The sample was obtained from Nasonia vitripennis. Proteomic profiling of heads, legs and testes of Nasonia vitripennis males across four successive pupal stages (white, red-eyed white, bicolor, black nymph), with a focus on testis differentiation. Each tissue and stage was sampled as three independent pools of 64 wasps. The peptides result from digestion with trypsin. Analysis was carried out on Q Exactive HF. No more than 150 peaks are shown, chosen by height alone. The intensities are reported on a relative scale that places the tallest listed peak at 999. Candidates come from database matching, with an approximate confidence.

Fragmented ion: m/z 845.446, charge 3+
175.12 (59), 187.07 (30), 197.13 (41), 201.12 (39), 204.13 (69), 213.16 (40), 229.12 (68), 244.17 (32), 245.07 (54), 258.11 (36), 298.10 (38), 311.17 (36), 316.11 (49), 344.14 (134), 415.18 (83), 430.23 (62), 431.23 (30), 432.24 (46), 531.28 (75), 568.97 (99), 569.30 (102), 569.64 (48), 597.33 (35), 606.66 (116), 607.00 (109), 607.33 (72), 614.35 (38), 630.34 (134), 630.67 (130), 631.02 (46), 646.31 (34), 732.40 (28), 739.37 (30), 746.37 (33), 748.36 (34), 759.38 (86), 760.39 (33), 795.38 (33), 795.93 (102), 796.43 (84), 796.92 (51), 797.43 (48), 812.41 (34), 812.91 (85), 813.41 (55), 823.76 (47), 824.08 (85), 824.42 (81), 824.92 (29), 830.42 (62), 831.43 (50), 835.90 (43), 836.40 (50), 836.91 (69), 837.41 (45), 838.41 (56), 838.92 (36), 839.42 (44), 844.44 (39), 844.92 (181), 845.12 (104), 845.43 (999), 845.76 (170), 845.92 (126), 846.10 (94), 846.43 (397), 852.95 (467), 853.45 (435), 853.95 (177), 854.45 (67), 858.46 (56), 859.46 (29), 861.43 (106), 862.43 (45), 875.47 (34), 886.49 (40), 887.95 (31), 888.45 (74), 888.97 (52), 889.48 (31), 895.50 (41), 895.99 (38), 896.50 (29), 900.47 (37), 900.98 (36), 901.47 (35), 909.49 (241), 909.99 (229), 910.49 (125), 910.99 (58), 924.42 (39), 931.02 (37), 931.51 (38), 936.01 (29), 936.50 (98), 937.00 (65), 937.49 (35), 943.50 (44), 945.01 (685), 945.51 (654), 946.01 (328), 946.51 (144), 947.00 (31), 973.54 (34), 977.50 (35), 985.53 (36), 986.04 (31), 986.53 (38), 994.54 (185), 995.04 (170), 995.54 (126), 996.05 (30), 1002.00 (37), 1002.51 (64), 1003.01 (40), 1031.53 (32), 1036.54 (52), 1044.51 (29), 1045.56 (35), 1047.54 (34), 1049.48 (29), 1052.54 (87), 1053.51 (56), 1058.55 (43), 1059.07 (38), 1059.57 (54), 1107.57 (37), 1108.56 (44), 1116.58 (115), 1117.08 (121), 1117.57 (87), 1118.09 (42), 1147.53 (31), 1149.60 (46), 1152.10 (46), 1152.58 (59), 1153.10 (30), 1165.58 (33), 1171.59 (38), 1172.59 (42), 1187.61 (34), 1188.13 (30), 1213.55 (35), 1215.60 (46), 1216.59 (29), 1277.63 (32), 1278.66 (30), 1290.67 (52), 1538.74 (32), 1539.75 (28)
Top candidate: ISKDGITDLPHITAQNLAVEDAAAA [0.99]
Elemental formula: C109H180N30O39; Monoisotopic mass: 2533.3024 Da; Explained intensity: 45%; Source protein: Proteasome subunit beta (100116234, A0A7M7GBC3); Location: 183-207; Protein's organism: Nasonia vitripennis; Precursor neutral mass: 2533.316 Da
Peak identities: b2+ at 201.12, internal DAA at 258.11, internal EDA-H2O at 298.10, internal EDA at 316.11, internal VED at 344.14, internal AVED at 415.18, b6-NH3+ at 597.33, b6+ at 614.35, y15-NH3++ at 739.37, b15++ at 795.93, b15++ isotope at 796.43, b8-H2O+ at 812.41, b8+ at 830.42, b16++ at 852.95, b16++ isotope at 853.45, b16++ 2nd isotope at 853.95, b16++ 3rd isotope at 854.45, b17-NH3++ at 900.98, b17++ at 909.49, b17++ isotope at 909.99, b17++ 2nd isotope at 910.49, b17++ 3rd isotope at 910.99, b18-H2O++ at 936.01, b18-NH3++ at 936.50, b18-NH3++ isotope at 937.00, b9+ at 943.50, b18++ at 945.01, b18++ isotope at 945.51, b18++ 2nd isotope at 946.01, b18++ 3rd isotope at 946.51, b19-H2O++ at 985.53, b19-H2O++ isotope at 986.04, b19++ at 994.54, b19++ isotope at 995.04, b19++ 2nd isotope at 995.54, b19++ 3rd isotope at 996.05, b20++ at 1059.07, b20++ isotope at 1059.57, b21-H2O++ at 1107.57, b21++ at 1116.58, b21++ isotope at 1117.08, b21++ 2nd isotope at 1117.57, b22++ at 1152.10, b23++ at 1187.61